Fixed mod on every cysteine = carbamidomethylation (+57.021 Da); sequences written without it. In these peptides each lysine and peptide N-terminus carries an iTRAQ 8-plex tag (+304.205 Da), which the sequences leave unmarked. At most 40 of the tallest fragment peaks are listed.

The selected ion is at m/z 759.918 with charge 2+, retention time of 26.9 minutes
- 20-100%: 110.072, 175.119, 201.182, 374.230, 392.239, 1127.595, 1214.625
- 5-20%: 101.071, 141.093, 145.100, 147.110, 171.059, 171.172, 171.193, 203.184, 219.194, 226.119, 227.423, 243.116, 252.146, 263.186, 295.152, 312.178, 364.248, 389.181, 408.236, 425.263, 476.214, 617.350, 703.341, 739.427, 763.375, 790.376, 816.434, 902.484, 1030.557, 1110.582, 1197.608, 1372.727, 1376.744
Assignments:
y(1)+	175.12
y(2)+	312.18
y(3)+	425.26
y(6)+	739.43
y(7)+	902.48
y(8)+	1030.56
y(9)+	1127.60
b(1)+	392.24
b(3)+	617.35
y(2)-NH3+	295.15
y(3)-NH3+	408.24
y(9)-NH3+	1110.58
a(1)+	364.25
internal PQ	226.12
internal PQY	389.18
internal PQYS	476.21
internal PQYSQV	703.34
Imm-Q	101.07
Imm-H	110.07
Candidate: SPQYSQVIHR - almost certain, 99%
Modified residues: only the fixed ones | Chemical formula: C60[13C]7H107N20[15N]O19 | Calculated mass: 1517.8257 Da | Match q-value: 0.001 | Observed mass: 1517.821 Da | Order taken from the database: S5-V7

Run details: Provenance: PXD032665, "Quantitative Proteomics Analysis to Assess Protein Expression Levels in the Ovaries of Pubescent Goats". The sample was prepared from Capra hircus. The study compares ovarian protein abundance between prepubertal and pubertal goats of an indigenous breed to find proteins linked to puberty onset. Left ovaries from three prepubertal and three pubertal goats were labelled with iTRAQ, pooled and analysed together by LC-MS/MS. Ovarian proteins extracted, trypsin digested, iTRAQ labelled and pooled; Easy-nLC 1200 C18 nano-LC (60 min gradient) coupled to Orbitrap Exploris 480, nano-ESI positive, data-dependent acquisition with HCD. Conditions of this sample: strain: Anhui white goat; material: ovary; itraq mix: prepubertal and pubertal ovaries. Digested with trypsin.